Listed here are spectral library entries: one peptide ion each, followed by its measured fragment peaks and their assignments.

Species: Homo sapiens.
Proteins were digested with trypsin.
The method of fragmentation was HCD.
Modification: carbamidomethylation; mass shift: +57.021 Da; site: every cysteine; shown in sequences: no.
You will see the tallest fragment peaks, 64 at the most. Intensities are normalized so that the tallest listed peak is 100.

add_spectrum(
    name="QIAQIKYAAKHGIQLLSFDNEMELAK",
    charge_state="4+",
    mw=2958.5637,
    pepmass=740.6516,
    mz=np.array([120.08,129.10,136.08,147.11,196.15,197.13,200.10,207.11,214.16,218.15,224.14,235.11,242.15,299.06,313.19,331.24,423.24,424.22,460.28,511.63,534.65,536.32,537.31,539.99,540.32,549.33,572.34,578.02,578.35,587.02,587.35,591.32,592.33,610.36,616.03,616.37,703.41,703.73,704.05,711.92,712.42,720.36,732.40,767.44,768.45,773.93,776.45,823.48,823.98,832.49,832.99,834.40,880.02,880.52,889.03,923.55,924.04,932.57,933.05,949.43,1096.50,1166.51,1183.53,1296.61]),
    intensity=np.array([43,26,13,15,13,21,17,28,45,22,10,14,18,14,15,21,10,19,21,20,17,14,12,12,20,54,11,18,17,30,37,45,12,14,13,19,23,10,10,18,18,23,10,34,23,12,11,20,61,23,27,49,12,21,16,14,29,13,12,82,40,15,100,14]),
    ion=["imm F","y1-H2O","imm Y","y1","","","int. AQ","int. YA-CO","a2","y2","b2-H2O","int. YA","b2","","b3","y3","b4-H2O","b4-NH3","y4","","","b5-H2O","b5-NH3","","","b10-H2O++","","","","","","y5","","","","","b13-NH3++","","","b13++","b13++ iso1","y6","","b14-NH3++","","","","b15-H2O++","b15-NH3++","b15++","b15++ iso1","y7","b16-H2O++","b16-NH3++","b16++","b17-H2O++","b17-NH3++","","","y8","y9","y10-NH3","y10","y11"]
)
Match confidence: 99%